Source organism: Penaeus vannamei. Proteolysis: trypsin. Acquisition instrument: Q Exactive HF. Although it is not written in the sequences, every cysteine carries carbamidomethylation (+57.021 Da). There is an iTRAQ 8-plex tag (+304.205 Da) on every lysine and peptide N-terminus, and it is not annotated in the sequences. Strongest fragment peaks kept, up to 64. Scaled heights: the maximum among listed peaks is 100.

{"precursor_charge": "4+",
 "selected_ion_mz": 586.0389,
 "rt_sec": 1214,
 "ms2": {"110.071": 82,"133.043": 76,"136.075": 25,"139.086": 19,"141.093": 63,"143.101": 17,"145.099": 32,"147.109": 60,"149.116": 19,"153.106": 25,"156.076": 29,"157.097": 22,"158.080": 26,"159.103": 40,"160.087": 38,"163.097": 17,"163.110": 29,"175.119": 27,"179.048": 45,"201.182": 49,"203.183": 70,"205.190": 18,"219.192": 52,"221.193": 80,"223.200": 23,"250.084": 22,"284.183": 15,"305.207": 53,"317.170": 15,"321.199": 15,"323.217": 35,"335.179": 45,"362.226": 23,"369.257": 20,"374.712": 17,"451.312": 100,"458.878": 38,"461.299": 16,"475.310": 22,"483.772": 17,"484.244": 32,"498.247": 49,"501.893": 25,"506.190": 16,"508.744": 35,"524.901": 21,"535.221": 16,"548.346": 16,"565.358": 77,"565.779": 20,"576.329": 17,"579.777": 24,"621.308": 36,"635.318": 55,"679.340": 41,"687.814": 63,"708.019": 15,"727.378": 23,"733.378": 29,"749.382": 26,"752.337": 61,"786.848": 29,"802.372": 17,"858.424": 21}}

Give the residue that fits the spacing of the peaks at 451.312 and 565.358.
The gap comes to 114.046. The residue that fits is asparagine (N), residue mass 114.043.

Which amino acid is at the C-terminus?
Residue: lysine (K).

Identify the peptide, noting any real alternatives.
1) SNTHNHYTDECLNK 99%

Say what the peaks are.
- imm H, 110.071
- imm C(cam), 133.043
- imm Y, 136.075
- y1, 451.312
- b9^3, 458.878
- b6^2, 498.247
- b10^3, 501.893
- y2, 565.358
- b7^2, 579.777
- b9^2, 687.814
- b10^2, 752.337
- b5, 858.424

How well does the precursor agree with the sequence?
Taking 586.0417 as the calculated m/z, the error equals -4.8 ppm.

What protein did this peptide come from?
GH5 family protein GH5E (C7M84_015683, A0A423SQ44), residues 305 to 318.